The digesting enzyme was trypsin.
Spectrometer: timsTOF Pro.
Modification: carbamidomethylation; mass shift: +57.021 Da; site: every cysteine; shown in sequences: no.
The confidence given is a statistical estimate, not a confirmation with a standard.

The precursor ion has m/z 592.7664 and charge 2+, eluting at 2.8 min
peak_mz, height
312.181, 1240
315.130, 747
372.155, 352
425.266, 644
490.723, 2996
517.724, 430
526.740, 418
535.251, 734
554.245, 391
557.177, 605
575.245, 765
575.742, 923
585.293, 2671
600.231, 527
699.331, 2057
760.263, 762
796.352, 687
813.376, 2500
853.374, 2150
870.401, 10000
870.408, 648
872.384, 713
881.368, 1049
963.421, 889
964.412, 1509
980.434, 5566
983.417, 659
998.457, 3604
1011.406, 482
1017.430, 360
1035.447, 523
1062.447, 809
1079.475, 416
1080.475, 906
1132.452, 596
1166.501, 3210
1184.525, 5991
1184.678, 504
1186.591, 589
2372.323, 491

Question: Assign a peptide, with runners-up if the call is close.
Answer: DAQGNNCLHR [99%]

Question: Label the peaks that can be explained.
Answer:
mz,ion
312.181,y2
425.266,y3
585.293,y4
699.331,y5
813.376,y6
870.401,y7
998.457,y8
535.251,y9 2+
315.130,b3
372.155,b4
600.231,b6
760.263,b7
796.352,y6-NH3
853.374,y7-NH3
526.740,y9-NH3 2+
1184.525,precursor

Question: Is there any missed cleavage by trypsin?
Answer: None.

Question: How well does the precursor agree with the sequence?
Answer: Theoretical m/z = 592.7649, thus error = +2.5 ppm.